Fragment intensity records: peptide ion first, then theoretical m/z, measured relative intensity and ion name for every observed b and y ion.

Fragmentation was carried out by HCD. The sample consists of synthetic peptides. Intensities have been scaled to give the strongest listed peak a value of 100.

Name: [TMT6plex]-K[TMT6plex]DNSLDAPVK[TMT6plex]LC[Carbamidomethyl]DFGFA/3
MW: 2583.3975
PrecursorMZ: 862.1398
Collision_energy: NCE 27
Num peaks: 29
237.1234 6 y2
294.1448 2 y3
351.7312 29 b2^2
408.7526 3 b3^2
441.2133 2 y4
452.2686 7 b4^2
508.8107 14 b5^2
566.3242 100 b6^2
587.4281 1 b1
601.8427 46 b7^2
650.3691 5 b8^2
691.8706 11 y10^2
699.9033 9 b9^2
716.2708 2 y6
727.3892 2 y11^2
829.3549 2 y7
878.5322 12 b10^2
935.0743 7 b11^2
1015.0896 2 b12^2
1016.6141 1 b5
1072.6030 5 b13^2
1131.6410 5 b6
1146.1373 2 b14^2
1174.6479 5 b15^2
1186.6128 3 y8
1202.6781 4 b7
1285.6812 1 y9
1382.7340 8 y10
1453.7711 9 y11

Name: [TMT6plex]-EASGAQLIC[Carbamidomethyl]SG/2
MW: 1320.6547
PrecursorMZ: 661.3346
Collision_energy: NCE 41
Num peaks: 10
163.0713 4 y2
323.1020 12 y3
359.2128 9 b1
430.2499 8 b2
517.2819 9 b3
574.3034 38 b4
645.3405 47 b5
773.3991 100 b6
886.4832 25 b7
999.5672 2 b8

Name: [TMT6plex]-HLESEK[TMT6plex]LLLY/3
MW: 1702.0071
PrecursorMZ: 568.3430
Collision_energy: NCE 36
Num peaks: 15
182.0812 10 y1
240.6602 4 b2^2
295.1652 9 y2
305.1815 27 b3^2
348.6975 9 b4^2
367.2291 31 b1
413.2188 13 b5^2
480.3132 15 b2
591.8478 100 b6^2
609.3558 13 b3
648.3898 81 b7^2
696.3878 4 b4
704.9318 39 b8^2
761.4739 4 b9^2
825.4304 4 b5

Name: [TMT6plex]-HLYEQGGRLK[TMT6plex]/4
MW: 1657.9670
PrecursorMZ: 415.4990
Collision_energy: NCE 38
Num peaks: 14
184.1182 13 b1^2
240.6602 4 b2^2
351.7448 2 y4^2
367.2291 100 b1
376.2757 34 y1
380.2556 28 y5^2
444.2849 32 y6^2
480.3132 40 b2
489.3598 16 y2
508.8062 42 y7^2
590.3378 25 y8^2
643.3765 4 b3
646.8798 4 y9^2
772.4191 2 b4

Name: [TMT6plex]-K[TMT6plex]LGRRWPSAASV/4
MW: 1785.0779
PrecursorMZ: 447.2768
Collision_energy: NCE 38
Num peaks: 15
118.0863 59 y1
205.1183 54 y2
294.2177 7 b1^2
350.7597 3 b2^2
357.2501 6 b5^3
419.2766 6 b6^3
451.6275 7 b7^3
457.3210 8 b4^2
480.6382 46 b8^3
504.3172 100 b9^3
527.9962 69 b10^3
535.3716 4 b5^2
557.0069 33 b11^3
720.4536 9 b8^2
755.9722 9 b9^2

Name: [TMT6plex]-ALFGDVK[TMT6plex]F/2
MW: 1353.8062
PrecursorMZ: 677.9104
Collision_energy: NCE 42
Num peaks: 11
301.2073 100 b1
414.2914 69 b2
523.3442 6 y2
561.3598 23 b3
618.3813 12 b4
622.4125 55 y3
733.4082 62 b5
737.4395 6 y4
794.4610 21 y5
941.5294 22 y6
1054.6134 15 y7

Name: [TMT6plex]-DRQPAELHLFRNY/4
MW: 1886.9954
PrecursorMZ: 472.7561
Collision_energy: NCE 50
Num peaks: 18
182.0812 5 y1
251.1528 48 b2^2
296.1241 6 y2
315.1821 39 b3^2
345.1971 28 b1
363.7084 21 b4^2
399.2270 43 b5^2
452.2252 7 y3
463.7483 100 b6^2
501.2982 27 b2
520.2903 11 b7^2
588.8198 2 b8^2
599.2936 31 y4
629.3568 4 b3
712.3777 24 y5
797.4467 4 b5
849.4366 5 y6
926.4893 18 b6

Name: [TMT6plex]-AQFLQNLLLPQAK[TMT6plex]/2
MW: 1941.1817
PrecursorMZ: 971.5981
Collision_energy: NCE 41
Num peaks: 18
301.2073 38 b1
376.2757 31 y1
429.2659 67 b2
447.3128 30 y2
575.3714 10 y3
576.3343 60 b3
672.4242 100 y4
689.4184 37 b4
785.5082 16 y5
817.4769 36 b5
898.5923 5 y6
931.5199 60 b6
1011.6764 2 y7
1044.6040 34 b7
1125.7194 1 y8
1157.6880 16 b8
1253.7778 2 y9
1270.7721 3 b9

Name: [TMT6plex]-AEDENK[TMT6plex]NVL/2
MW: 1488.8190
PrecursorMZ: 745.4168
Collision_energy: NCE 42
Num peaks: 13
231.1703 11 y2
301.2073 42 b1
430.2499 33 b2
545.2769 100 b3
630.3353 57 b7^2
674.3195 29 b4
679.8694 14 b8^2
702.4711 13 y4
788.3624 33 b5
816.5141 15 y5
945.5566 18 y6
1060.5836 9 y7
1189.6262 7 y8

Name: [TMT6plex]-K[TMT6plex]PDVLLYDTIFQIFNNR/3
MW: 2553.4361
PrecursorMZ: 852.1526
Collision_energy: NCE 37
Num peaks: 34
175.1190 7 y1
289.1619 3 y2
294.2177 8 b1^2
400.2575 100 b3^2
403.2048 5 y3
449.7917 33 b4^2
506.3338 68 b5^2
550.2732 14 y4
562.8758 46 b6^2
587.4281 17 b1
644.4075 13 b7^2
663.3573 14 y5
701.9210 43 b8^2
752.4448 18 b9^2
791.4158 16 y6
799.5078 10 b3
808.9868 4 b10^2
882.5211 2 b11^2
898.5762 7 b4
938.4843 37 y7
946.5503 2 b12^2
1011.6603 11 b5
1051.5684 11 y8
1124.7444 7 b6
1152.6160 17 y9
1267.6429 15 y10
1287.8077 1 b7
1402.8346 2 b8
1430.7063 12 y11
1503.8823 1 b9
1543.7904 5 y12
1656.8744 1 y13
1755.9429 2 y14
1968.0226 1 y16

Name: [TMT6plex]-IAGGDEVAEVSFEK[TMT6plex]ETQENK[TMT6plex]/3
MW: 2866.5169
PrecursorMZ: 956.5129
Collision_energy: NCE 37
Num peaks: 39
343.2543 100 b1
376.2757 42 y1
414.2914 56 b2
471.3128 18 b3
490.3187 47 y2
528.3343 7 b4
619.3613 23 y3
643.3613 63 b5
667.8876 37 y7^2
732.4089 11 y8^2
747.4199 17 y4
772.4039 48 b6
805.9431 11 y9^2
848.4675 33 y5
849.4592 28 y10^2
871.4723 30 b7
898.9933 25 y11^2
942.5094 28 b8
946.0143 13 b14^2
963.5146 6 y12^2
977.5101 21 y6
999.0332 16 y13^2
1010.5356 14 b15^2
1048.5674 6 y14^2
1061.0594 5 b16^2
1071.5520 35 b9
1113.0887 13 y15^2
1125.0887 6 b17^2
1170.6204 18 b10
1189.6100 6 b18^2
1199.1129 4 y17^2
1227.6237 13 y18^2
1246.6315 6 b19^2
1263.1422 24 y19^2
1334.7679 6 y7
1463.8105 4 y8
1533.7634 3 b13
1610.8790 3 y9
1697.9110 6 y10

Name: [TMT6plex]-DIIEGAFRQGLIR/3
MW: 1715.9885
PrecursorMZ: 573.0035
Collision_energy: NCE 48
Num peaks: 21
175.1190 96 y1
288.2030 9 y2
345.1971 100 b1
371.7378 2 y6^2
401.2871 3 y3
445.2720 1 y7^2
458.2812 69 b2
509.3012 10 y9^2
566.3217 6 b8^2
571.3653 27 b3
573.8226 2 y10^2
586.3671 15 y5
630.3509 4 b9^2
658.8616 8 b10^2
686.9066 5 y12^2
700.4079 11 b4
715.4037 2 b11^2
757.4293 17 b5
828.4664 8 b6
975.5349 3 b7
1131.6360 2 b8